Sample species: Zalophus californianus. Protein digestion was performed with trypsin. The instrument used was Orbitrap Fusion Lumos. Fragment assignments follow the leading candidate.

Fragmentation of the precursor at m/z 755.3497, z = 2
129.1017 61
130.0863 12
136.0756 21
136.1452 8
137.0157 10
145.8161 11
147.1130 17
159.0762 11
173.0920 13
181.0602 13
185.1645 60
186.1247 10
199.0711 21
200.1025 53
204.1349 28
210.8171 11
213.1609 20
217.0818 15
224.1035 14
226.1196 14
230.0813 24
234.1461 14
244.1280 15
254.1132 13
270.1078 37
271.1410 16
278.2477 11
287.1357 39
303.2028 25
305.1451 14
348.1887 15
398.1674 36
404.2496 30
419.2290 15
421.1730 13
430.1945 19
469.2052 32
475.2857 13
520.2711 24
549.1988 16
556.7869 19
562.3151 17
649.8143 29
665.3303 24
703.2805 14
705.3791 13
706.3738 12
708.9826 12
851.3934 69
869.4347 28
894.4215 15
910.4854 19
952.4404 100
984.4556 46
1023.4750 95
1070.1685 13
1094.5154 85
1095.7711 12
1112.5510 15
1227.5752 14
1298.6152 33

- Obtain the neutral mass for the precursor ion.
  Neutral mass = 2 × (m/z − 1.00728) = 1508.685 Da.

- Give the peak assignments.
  147.1130 → y1
204.1349 → y2
303.2028 → y3
404.2496 → y4
475.2857 → y5
562.3151 → y6
665.3303 → y7
851.3934 → y9
952.4404 → y10
1023.4750 → y11
1094.5154 → y12
217.0818 → b2
129.1017 → y1-H2O
130.0863 → y1-NH3
186.1247 → y2-H2O
199.0711 → b2-H2O
270.1078 → b3-H2O
398.1674 → b4-H2O
469.2052 → b5-H2O
159.0762 → SA internal
173.0920 → AT internal
200.1025 → AQ internal
226.1196 → AAT-H2O internal
244.1280 → AAT internal
271.1410 → AQA internal
287.1357 → SAQ internal

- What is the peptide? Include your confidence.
  #1 ESAQAATGECSATVGK, probability 99%

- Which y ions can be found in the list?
  y1, y2, y3, y4, y5, y6, y7, y9, y10, y11 and y12.

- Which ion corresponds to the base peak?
  m/z 952.4404 represents y10, namely the last 10 residues (TGECSATVGK), charge 1+.

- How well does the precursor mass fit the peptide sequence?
  The calculated m/z equals 755.3461; accordingly, the error equals +4.7 ppm.